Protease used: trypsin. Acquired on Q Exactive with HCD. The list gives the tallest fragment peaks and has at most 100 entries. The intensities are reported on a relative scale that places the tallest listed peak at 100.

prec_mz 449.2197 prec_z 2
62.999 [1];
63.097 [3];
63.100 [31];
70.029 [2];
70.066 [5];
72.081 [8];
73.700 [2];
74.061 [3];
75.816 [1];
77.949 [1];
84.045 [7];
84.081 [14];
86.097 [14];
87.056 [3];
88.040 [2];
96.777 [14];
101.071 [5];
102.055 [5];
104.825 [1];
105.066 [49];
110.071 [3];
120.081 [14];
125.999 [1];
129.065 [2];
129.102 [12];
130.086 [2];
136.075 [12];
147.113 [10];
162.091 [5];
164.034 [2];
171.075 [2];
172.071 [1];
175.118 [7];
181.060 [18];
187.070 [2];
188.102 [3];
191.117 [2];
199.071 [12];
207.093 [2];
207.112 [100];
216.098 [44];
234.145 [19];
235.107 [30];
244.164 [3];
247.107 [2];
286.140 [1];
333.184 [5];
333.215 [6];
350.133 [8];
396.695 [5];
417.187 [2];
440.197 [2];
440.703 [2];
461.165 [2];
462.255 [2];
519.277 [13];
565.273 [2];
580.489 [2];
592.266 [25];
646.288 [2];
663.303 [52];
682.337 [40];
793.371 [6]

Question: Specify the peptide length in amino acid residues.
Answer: Peptide length = 8 residues.

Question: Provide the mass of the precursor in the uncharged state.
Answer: The calculation (m/z − 1.00728) × 2 returns 896.425 Da.

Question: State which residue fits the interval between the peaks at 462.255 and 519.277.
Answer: The gap equals 57.022 and corresponds to glycine (G), which has a residue mass of 57.021.

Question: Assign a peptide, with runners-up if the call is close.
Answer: SQYGEVSK - 0.99

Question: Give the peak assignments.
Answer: 72.081 [imm. V] | 84.045 [imm. E-H2O] | 84.081 [imm. K-NH3] | 101.071 [imm. Q] | 102.055 [imm. E] | 129.102 [y(1)-H2O+] | 130.086 [y(1)-NH3+] | 136.075 [imm. Y] | 147.113 [y(1)+] | 188.102 [a(2)+] | 199.071 [b(2)-NH3+] | 216.098 [b(2)+] | 234.145 [y(2)+] | 286.140 [internal GEV] | 333.215 [y(3)+] | 350.133 [internal YGE] | 396.695 [y(7)-H2O++] | 440.703 [parent-NH3++] | 462.255 [y(4)+] | 519.277 [y(5)+] | 646.288 [b(6)-H2O+] | 682.337 [y(6)+] | 793.371 [y(7)-NH3+]